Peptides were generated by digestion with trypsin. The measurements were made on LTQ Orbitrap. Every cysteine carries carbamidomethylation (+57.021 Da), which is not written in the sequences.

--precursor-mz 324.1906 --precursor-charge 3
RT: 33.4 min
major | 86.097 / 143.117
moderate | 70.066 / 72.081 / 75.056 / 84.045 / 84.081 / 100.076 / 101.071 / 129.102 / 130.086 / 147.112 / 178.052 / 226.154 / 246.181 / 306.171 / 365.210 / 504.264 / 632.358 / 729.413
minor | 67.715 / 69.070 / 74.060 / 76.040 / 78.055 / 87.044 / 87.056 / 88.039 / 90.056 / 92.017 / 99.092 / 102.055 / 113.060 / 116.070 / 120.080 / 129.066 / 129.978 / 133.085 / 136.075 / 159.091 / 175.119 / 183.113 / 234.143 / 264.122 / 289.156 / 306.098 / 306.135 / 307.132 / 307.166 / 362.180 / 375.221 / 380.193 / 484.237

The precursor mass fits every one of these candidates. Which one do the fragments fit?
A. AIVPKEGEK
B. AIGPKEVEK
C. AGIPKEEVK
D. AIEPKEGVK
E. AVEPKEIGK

C fits best.

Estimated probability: 0.99
Peak identities: 86.097 immonium L/I, 70.066 immonium P, 129.102 y1-H2O, 72.081 immonium V, 365.210 y6^2, 84.081 immonium K-NH3, 147.112 y1, 729.413 y6, 632.358 y5, 504.264 y4, 130.086 y1-NH3, 101.071 a2, 226.154 PK internal, 246.181 y2, 84.045 immonium E-H2O, 74.060 y1^2, 484.237 PKEE internal, 129.066 b2, 375.221 y3, 102.055 immonium E